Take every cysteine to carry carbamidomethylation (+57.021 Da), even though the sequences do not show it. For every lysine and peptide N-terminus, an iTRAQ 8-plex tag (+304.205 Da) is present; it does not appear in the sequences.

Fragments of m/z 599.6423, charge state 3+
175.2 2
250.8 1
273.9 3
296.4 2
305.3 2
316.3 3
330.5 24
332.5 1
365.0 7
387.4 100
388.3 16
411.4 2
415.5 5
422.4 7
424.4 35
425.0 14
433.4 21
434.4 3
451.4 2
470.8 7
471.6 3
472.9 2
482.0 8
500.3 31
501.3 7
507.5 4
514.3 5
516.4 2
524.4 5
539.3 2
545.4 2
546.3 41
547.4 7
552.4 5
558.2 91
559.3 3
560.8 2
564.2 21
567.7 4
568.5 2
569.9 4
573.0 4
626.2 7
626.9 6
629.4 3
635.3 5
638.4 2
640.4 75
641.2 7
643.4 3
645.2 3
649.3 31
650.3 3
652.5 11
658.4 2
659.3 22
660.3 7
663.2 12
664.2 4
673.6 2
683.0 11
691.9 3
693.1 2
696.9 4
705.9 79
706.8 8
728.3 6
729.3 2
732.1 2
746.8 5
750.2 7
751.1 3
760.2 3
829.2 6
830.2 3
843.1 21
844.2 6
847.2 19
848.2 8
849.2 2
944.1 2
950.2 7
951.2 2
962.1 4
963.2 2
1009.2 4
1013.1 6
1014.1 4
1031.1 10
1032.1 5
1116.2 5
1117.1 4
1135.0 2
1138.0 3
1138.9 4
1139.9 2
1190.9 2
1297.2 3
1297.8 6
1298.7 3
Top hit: unknown
Measured neutral mass: 1795.905 Da

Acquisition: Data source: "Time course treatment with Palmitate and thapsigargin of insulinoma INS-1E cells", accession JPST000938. The sample analysed here came from Rattus rattus. Conditions of this sample: material: INS-1E insulinoma cells; strain: INS-1E. Protease for the digest: trypsin. Precursors were fragmented using CID; instrument: LTQ Orbitrap Velos. Low-resolution MS/MS; allow 0.5 m/z on fragment masses.